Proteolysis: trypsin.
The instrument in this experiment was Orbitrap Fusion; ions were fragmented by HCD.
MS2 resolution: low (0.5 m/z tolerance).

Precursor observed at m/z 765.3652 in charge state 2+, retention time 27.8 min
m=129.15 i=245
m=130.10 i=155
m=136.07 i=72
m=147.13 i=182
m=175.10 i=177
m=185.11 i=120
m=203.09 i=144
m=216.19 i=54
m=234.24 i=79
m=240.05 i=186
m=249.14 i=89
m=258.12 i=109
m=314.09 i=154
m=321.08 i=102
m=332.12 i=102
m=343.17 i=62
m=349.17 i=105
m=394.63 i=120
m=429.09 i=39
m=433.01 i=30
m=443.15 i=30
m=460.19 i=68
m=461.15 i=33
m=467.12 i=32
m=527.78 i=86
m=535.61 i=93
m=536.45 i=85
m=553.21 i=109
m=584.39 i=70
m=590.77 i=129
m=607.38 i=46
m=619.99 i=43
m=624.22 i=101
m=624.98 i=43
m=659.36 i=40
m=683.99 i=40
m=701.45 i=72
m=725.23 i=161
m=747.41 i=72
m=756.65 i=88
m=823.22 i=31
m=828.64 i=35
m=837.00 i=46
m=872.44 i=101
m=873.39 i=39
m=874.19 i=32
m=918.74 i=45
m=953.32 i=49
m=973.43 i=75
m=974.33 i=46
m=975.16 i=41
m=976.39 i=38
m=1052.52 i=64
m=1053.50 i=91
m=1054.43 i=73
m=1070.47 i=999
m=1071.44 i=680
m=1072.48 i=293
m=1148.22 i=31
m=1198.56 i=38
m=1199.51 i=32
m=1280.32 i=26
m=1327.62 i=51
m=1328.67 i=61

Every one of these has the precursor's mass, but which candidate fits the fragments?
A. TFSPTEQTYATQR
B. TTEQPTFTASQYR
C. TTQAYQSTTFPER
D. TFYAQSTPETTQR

B: TTEQPTFTASQYR.

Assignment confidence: 0.99
Explained peaks: Y immonium (136.07), y1 or a2 (175.10), b2-18 (185.11), b2 (203.09), b3-18 (314.09), y2-17 (321.08), b3 (332.12), b4-17 (443.15), b4 (460.19), y9(2+) (535.61), y4 (553.21), y10-18(2+) (590.77), y5 (624.22), y6 (725.23), precursor-18(2+) (756.65), y7 (872.44), y7 iso1 (873.39), y8 (973.43), y8 iso1 (974.33), y9-18 (1052.52), y9-17 (1053.50), y9-17 iso1 (1054.43), y9 (1070.47), y9 iso1 (1071.44), y10 (1198.56), y10 iso1 (1199.51)